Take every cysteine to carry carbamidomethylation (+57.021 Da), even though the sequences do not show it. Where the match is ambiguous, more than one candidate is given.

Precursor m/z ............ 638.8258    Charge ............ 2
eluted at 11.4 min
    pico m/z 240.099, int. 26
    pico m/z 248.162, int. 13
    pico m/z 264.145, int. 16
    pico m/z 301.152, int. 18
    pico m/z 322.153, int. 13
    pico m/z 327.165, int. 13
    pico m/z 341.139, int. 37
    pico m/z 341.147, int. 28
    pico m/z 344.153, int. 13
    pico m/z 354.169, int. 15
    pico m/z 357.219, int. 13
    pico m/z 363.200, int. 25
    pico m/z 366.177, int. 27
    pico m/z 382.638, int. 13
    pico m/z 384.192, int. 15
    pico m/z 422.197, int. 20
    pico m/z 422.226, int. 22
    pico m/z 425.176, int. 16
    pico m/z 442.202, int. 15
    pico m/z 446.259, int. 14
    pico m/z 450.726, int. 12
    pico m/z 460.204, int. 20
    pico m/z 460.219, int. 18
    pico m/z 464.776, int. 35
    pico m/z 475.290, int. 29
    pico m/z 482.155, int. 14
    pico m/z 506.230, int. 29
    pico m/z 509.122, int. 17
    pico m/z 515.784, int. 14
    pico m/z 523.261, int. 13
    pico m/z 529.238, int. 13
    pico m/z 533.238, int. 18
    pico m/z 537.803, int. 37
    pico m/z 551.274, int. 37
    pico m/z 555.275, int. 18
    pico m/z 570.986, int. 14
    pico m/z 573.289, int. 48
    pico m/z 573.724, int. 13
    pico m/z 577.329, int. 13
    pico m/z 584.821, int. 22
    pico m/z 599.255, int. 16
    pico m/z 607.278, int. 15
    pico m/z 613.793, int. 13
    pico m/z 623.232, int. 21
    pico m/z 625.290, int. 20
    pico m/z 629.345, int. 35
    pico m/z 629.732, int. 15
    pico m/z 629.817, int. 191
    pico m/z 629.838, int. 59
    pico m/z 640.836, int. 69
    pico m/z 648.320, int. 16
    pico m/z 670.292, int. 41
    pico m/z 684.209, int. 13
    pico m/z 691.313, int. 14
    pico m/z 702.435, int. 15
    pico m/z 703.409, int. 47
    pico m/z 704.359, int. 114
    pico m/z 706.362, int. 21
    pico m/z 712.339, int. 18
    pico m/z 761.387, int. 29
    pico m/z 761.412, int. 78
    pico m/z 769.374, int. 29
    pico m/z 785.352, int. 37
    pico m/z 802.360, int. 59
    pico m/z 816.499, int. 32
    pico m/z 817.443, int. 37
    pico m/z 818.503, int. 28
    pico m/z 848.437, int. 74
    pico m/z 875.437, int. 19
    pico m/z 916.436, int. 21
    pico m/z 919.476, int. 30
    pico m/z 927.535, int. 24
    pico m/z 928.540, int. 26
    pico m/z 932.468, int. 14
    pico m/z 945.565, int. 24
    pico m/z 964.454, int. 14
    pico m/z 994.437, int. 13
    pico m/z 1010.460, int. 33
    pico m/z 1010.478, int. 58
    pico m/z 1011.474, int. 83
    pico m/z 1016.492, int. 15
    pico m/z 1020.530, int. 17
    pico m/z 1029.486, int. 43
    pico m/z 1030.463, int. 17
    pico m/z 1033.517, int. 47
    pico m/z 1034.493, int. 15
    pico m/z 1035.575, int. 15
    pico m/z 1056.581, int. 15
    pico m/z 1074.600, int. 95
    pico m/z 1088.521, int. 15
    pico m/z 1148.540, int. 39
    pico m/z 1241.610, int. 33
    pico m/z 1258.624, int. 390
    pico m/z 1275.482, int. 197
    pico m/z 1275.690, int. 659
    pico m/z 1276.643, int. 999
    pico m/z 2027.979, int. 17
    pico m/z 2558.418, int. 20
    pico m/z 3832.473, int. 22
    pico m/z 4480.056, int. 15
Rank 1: KDSEINDLNTK
ID confidence: 99%
Modifications: none
Calculated mass: 1275.6307 Da
Error: +5.0 ppm
Bonds covered: 6 of 10
Peak identities: 248.162 [y2], 460.204 [b4], 475.290 [y4], 555.275 [b5-H2O], 573.289 [b5], 629.817 [parent-H2O++], 704.359 [y6], 802.360 [b7], 817.443 [y7], 1011.474 [b9-H2O], 1016.492 [y9-NH3], 1029.486 [b9], 1033.517 [y9], 1148.540 [y10], 1276.643 [parent]

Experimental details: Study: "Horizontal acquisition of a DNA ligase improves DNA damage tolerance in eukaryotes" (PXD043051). Sampled organism(s): Adineta vaga. Experimental condition: material: whole animal soluble protein extract. Protease for the digest: trypsin. Note that the instrument was timsTOF Pro.